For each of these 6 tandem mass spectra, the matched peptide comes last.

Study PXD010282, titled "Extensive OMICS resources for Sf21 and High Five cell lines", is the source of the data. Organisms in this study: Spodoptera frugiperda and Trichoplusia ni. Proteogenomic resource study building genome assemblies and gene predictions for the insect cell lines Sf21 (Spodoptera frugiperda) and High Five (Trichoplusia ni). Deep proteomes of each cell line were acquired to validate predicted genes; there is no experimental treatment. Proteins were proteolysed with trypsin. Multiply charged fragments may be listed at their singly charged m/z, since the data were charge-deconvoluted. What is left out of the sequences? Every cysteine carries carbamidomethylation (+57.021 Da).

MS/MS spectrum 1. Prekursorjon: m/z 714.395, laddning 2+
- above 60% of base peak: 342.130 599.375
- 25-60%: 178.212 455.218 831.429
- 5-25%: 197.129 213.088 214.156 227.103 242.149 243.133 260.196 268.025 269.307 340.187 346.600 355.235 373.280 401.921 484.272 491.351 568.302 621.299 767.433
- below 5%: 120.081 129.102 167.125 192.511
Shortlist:
* QLLELPLPETM[Oxidation]K	0.90
PTMs: oxidation on M11
Calculated mass: 1426.7742 Da
Intensity explained: 29%
Source protein: Protein RRNAD1 isoform X1 (LOC113501765, A0A7E5WDN8)
Marked peaks: 621.30 y5+, 831.43 y7+, 242.15 b2+, 355.24 b3+, 484.27 b4+, 129.10 y1-H2O+, 767.43 y7-CH4SO+, 214.16 a2+, 340.19 internal ELP

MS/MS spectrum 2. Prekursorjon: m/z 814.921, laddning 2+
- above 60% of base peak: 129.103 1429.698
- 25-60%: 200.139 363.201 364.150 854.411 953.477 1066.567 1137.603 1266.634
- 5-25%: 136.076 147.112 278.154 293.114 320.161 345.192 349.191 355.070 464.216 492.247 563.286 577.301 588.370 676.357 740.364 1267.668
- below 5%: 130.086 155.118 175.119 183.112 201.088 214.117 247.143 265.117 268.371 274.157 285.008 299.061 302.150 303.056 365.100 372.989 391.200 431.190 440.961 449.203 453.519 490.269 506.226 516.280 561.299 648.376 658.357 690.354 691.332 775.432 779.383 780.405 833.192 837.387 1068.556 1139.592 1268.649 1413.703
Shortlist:
* AKYEALVNYIDAMK	0.99
PTMs: none
Calculated mass: 1627.8280 Da
Intensity explained: 83%
Source protein: Pyrimidodiazepine synthase-like (LOC113501099, A0A7E5WB72)
Marked peaks: 147.11 y1+, 278.15 y2+, 349.19 y3+, 464.22 y4+, 577.30 y5+, 740.36 y6+, 854.41 y7+, 953.48 y8+, 1066.57 y9+, 1137.60 y10+, 1266.63 y11+, 1429.70 y12+, 200.14 b2+, 363.20 b3+, 492.25 b4+, 563.29 b5+, 676.36 b6+, 775.43 b7+, 129.10 y1-H2O+, 130.09 y1-NH3+, 837.39 y7-NH3+, 183.11 b2-NH3+, 345.19 b3-H2O+, 658.36 b6-H2O+, 648.38 a6+, 201.09 internal EA, 214.12 internal VN, 265.12 internal YE-CO, 293.11 internal YE, 364.15 internal YEA, 391.20 internal NYI, 490.27 internal LVNY, 506.23 internal NYID, 136.08 Y immonium

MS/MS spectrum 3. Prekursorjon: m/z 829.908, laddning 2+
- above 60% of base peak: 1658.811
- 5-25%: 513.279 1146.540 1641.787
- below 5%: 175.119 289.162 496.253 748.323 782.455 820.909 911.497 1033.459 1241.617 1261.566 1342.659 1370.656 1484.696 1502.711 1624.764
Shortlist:
* RLQDIGVENSEENR	0.99
PTMs: none
Calculated mass: 1657.8020 Da
Intensity explained: 89%
Source protein: Fructose-bisphosphate aldolase (LOC113493218, A0A7E5VF44)
Marked peaks: 175.12 y1+, 289.16 y2+, 748.32 y6+, 1033.46 y9+, 1146.54 y10+, 1261.57 y11+, 1502.71 y13+, 513.28 b4+, 782.46 b7+, 911.50 b8+, 1241.62 b11+, 1370.66 b12+, 1484.70 b13+, 496.25 b4-NH3+, 1342.66 a12+, 820.91 prec-H2O++, 1658.81 prec+

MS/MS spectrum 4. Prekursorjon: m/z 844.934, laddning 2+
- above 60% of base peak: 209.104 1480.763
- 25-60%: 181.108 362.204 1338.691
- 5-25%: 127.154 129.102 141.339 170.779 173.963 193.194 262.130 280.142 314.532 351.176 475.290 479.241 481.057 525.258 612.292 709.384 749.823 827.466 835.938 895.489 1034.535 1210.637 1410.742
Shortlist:
* HAAAGAVDTSVSFLGSAK	0.90
PTMs: none
Calculated mass: 1687.8529 Da
Intensity explained: 80%
Source protein: Perilipin-4-like isoform X1 (LOC113502218, A0A7E5WFK9)
Marked peaks: 362.20 y4+, 475.29 y5+, 709.38 y7+, 895.49 y9+, 1210.64 y12+, 1338.69 y14+, 1480.76 y16+, 209.10 b2+, 280.14 b3+, 351.18 b4+, 479.24 b6+, 129.10 y1-H2O+, 262.13 b3-H2O+, 525.26 b12-H2O++, 181.11 a2+, 835.94 prec-H2O++

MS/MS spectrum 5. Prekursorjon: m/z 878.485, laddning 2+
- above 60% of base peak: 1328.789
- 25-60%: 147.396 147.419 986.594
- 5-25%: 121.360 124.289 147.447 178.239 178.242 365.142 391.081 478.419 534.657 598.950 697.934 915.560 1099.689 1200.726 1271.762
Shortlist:
* DGPSAGATIATALASLALR	0.90
PTMs: none
Calculated mass: 1754.9527 Da
Intensity explained: 51%
Source protein: Lon protease homolog, mitochondrial (LOC113493795, A0A7E5VH18)
Marked peaks: 915.56 y9+, 986.59 y10+, 1099.69 y11+, 1200.73 y12+, 1271.76 y13+, 1328.79 y14+

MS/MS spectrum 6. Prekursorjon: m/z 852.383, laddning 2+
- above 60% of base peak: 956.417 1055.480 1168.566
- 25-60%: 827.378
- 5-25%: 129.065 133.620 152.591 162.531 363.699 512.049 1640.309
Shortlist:
* GAEDYLVESMEASFR	0.90
PTMs: none
Calculated mass: 1702.7509 Da
Intensity explained: 80%
Marked peaks: 827.38 y7+, 956.42 y8+, 1055.48 y9+, 1168.57 y10+, 129.07 b2+